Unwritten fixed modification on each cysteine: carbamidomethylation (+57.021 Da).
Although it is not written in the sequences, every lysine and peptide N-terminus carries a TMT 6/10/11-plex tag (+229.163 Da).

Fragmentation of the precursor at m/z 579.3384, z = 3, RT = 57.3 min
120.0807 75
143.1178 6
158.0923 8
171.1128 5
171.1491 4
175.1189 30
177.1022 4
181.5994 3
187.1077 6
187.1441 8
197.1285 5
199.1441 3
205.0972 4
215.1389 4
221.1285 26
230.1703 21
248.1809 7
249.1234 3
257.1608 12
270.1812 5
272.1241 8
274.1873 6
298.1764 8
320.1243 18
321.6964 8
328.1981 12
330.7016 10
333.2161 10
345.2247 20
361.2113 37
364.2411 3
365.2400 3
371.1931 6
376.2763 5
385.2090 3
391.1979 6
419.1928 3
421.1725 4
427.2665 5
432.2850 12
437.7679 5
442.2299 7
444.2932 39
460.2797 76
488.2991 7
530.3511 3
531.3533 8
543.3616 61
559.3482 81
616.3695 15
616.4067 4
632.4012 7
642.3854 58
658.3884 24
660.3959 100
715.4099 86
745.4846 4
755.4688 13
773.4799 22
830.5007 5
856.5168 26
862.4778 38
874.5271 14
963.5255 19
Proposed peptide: MVVTLTFGDVVAVR [very strong]
PTMs: only the fixed ones
Share of listed intensity explained: 91%
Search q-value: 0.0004
Organism: Rattus norvegicus
Residues whose order the peaks leave open: none
Peak identities:
120.0807: Imm-F
143.1178: int. VA-CO
158.0923: y1-NH3
171.1128: int. VA
171.1491: int. VV-CO
175.1189: y1
177.1022: int. FG-CO
187.1441: int. TL-CO
197.1285: int. TL-H2O
199.1441: int. VV
205.0972: int. FG
215.1389: int. TL
221.1285: int. TF-CO
230.1703: intact tag
249.1234: int. TF
257.1608: y2-NH3
270.1812: int. VVA
272.1241: int. GDV
274.1873: y2
320.1243: int. FGD
328.1981: y3-NH3
333.2161: a1
345.2247: y3
361.2113: b1
371.1931: int. GDVV
385.2090: int. DVVA
419.1928: int. FGDV
421.1725: int. TFGD
427.2665: y4-NH3
432.2850: a2
444.2932: y4
460.2797: b2
531.3533: a3
543.3616: y5
559.3482: b3
632.4012: a4
642.3854: b4-H2O
658.3884: y6
660.3959: b4
715.4099: y7
745.4846: a5
755.4688: b5-H2O
773.4799: b5
856.5168: b6-H2O
862.4778: y8
874.5271: b6
963.5255: y9

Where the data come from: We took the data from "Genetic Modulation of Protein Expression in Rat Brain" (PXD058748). Organism: Rattus norvegicus. The sample: material: whole brain. The peptides result from digestion with trypsin. Mass spectrometer Orbitrap Fusion, fragmentation HCD.